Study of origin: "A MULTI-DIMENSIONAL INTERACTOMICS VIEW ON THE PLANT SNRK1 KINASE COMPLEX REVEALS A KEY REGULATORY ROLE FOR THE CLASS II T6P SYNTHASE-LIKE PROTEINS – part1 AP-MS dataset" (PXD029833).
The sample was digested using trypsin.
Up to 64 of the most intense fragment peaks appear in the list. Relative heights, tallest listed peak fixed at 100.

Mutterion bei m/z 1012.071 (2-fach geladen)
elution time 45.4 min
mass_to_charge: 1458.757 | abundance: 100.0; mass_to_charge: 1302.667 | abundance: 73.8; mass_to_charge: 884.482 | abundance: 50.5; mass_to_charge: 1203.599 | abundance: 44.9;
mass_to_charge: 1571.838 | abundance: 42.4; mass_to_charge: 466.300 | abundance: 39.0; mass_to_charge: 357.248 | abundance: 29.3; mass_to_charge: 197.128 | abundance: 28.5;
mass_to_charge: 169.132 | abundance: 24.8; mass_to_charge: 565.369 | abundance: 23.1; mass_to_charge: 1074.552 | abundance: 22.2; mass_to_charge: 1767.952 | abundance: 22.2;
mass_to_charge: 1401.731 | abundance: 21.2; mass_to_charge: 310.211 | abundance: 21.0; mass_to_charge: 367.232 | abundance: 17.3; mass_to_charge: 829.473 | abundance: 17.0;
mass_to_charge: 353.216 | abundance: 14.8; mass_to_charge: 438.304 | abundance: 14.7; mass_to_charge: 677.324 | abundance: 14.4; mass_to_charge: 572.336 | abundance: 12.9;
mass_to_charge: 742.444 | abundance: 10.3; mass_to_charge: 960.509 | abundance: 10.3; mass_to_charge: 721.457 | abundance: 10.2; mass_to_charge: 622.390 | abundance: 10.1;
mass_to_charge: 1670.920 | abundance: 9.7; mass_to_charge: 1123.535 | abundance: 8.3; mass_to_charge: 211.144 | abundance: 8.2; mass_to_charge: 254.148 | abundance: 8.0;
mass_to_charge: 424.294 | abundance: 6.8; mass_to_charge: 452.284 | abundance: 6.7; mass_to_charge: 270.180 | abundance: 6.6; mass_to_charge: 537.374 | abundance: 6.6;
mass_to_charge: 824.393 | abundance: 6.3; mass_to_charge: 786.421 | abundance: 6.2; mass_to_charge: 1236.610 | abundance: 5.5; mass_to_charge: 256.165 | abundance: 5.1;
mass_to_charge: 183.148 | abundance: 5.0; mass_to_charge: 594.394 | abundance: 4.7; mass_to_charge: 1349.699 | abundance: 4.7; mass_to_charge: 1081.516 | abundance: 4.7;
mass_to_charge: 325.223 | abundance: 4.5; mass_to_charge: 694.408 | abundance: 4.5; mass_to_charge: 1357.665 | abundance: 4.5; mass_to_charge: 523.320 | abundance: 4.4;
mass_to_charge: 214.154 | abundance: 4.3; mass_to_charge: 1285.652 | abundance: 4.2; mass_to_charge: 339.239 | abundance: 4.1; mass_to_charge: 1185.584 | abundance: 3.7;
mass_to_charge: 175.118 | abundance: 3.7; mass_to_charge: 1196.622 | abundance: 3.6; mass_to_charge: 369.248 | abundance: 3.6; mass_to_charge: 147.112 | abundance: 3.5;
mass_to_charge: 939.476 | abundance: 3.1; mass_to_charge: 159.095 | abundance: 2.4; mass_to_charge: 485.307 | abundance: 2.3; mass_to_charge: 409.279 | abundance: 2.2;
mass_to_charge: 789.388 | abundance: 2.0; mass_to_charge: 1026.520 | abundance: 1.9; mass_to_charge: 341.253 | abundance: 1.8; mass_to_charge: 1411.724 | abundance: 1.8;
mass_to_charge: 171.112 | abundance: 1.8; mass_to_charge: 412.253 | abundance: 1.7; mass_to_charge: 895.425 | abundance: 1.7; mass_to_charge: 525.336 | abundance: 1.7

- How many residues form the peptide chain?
  20 residues.

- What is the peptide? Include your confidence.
  VGVPVLGVVENMSGLSQPLK
Assignment confidence: 0.90
Alternative assignments: n/a

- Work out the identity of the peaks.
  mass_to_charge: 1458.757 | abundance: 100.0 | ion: y14; mass_to_charge: 1302.667 | abundance: 73.8 | ion: y12; mass_to_charge: 884.482 | abundance: 50.5 | ion: y17++; mass_to_charge: 1203.599 | abundance: 44.9 | ion: y11;
mass_to_charge: 1571.838 | abundance: 42.4 | ion: y15; mass_to_charge: 466.300 | abundance: 39.0 | ion: internal PVLGV; mass_to_charge: 357.248 | abundance: 29.3 | ion: y3; mass_to_charge: 197.128 | abundance: 28.5 | ion: internal VP;
mass_to_charge: 169.132 | abundance: 24.8 | ion: internal VP-CO; mass_to_charge: 565.369 | abundance: 23.1 | ion: b6; mass_to_charge: 1074.552 | abundance: 22.2 | ion: y10; mass_to_charge: 1767.952 | abundance: 22.2 | ion: y17;
mass_to_charge: 1401.731 | abundance: 21.2 | ion: y13; mass_to_charge: 310.211 | abundance: 21.0 | ion: internal PVL; mass_to_charge: 367.232 | abundance: 17.3 | ion: internal PVLG; mass_to_charge: 829.473 | abundance: 17.0 | ion: y8;
mass_to_charge: 353.216 | abundance: 14.8 | ion: b4; mass_to_charge: 438.304 | abundance: 14.7 | ion: none; mass_to_charge: 677.324 | abundance: 14.4 | ion: none; mass_to_charge: 572.336 | abundance: 12.9 | ion: y5;
mass_to_charge: 742.444 | abundance: 10.3 | ion: y7; mass_to_charge: 960.509 | abundance: 10.3 | ion: y9; mass_to_charge: 721.457 | abundance: 10.2 | ion: b8; mass_to_charge: 622.390 | abundance: 10.1 | ion: b7;
mass_to_charge: 1670.920 | abundance: 9.7 | ion: y16; mass_to_charge: 1123.535 | abundance: 8.3 | ion: none; mass_to_charge: 211.144 | abundance: 8.2 | ion: internal PL; mass_to_charge: 254.148 | abundance: 8.0 | ion: internal GVP;
mass_to_charge: 424.294 | abundance: 6.8 | ion: none; mass_to_charge: 452.284 | abundance: 6.7 | ion: b5; mass_to_charge: 270.180 | abundance: 6.6 | ion: internal VLG; mass_to_charge: 537.374 | abundance: 6.6 | ion: a6;
mass_to_charge: 824.393 | abundance: 6.3 | ion: none; mass_to_charge: 786.421 | abundance: 6.2 | ion: y15++; mass_to_charge: 1236.610 | abundance: 5.5 | ion: none; mass_to_charge: 256.165 | abundance: 5.1 | ion: b3;
mass_to_charge: 183.148 | abundance: 5.0 | ion: internal PL-CO; mass_to_charge: 594.394 | abundance: 4.7 | ion: a7; mass_to_charge: 1349.699 | abundance: 4.7 | ion: none; mass_to_charge: 1081.516 | abundance: 4.7 | ion: none;
mass_to_charge: 325.223 | abundance: 4.5 | ion: a4; mass_to_charge: 694.408 | abundance: 4.5 | ion: none; mass_to_charge: 1357.665 | abundance: 4.5 | ion: none; mass_to_charge: 523.320 | abundance: 4.4 | ion: none;
mass_to_charge: 214.154 | abundance: 4.3 | ion: none; mass_to_charge: 1285.652 | abundance: 4.2 | ion: none; mass_to_charge: 339.239 | abundance: 4.1 | ion: y3-H2O; mass_to_charge: 1185.584 | abundance: 3.7 | ion: y11-H2O;
mass_to_charge: 175.118 | abundance: 3.7 | ion: none; mass_to_charge: 1196.622 | abundance: 3.6 | ion: none; mass_to_charge: 369.248 | abundance: 3.6 | ion: internal VLGV; mass_to_charge: 147.112 | abundance: 3.5 | ion: y1;
mass_to_charge: 939.476 | abundance: 3.1 | ion: none; mass_to_charge: 159.095 | abundance: 2.4 | ion: none; mass_to_charge: 485.307 | abundance: 2.3 | ion: y4; mass_to_charge: 409.279 | abundance: 2.2 | ion: internal VPVL;
mass_to_charge: 789.388 | abundance: 2.0 | ion: none; mass_to_charge: 1026.520 | abundance: 1.9 | ion: none; mass_to_charge: 341.253 | abundance: 1.8 | ion: none; mass_to_charge: 1411.724 | abundance: 1.8 | ion: none;
mass_to_charge: 171.112 | abundance: 1.8 | ion: internal LG; mass_to_charge: 412.253 | abundance: 1.7 | ion: none; mass_to_charge: 895.425 | abundance: 1.7 | ion: none; mass_to_charge: 525.336 | abundance: 1.7 | ion: none

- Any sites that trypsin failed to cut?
  Zero.

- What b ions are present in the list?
  b3, b4, b5, b6, b7 and b8.